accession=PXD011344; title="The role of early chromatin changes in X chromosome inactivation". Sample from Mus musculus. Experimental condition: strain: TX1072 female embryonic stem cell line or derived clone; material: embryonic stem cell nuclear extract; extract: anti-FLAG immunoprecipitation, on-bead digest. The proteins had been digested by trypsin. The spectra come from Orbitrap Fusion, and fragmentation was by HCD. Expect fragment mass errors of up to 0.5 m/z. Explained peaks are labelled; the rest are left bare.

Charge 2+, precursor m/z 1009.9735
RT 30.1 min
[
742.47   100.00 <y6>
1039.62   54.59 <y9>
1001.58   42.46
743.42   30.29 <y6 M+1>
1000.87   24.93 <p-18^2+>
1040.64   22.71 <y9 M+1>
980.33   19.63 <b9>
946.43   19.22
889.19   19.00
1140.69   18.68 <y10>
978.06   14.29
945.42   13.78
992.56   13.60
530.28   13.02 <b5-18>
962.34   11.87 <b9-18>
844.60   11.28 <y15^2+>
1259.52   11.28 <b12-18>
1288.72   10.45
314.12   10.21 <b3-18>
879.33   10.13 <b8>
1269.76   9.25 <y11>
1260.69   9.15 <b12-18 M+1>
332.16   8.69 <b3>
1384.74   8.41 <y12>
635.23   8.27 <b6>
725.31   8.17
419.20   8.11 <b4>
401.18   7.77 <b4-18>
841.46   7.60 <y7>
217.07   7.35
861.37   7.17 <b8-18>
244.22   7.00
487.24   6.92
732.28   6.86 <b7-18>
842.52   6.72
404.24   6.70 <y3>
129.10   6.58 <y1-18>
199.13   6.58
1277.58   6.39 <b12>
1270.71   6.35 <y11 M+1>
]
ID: DSESESDETPTVPQLKEK (99%)
Calculated monoisotopic mass: 2017.9328 Da; Precursor error: -0.2 ppm; Intensity explained: 72%; Backbone bonds with an ion: 9 of 17; Source protein: H/ACA ribonucleoprotein complex subunit DKC1 (Dkc1, Q9ESX5); Location: 450-467; Organism: Mus musculus; Order not fixed by the main ion series: D1-E3, E5-S6, P10-T11, P13-L15, K16-K18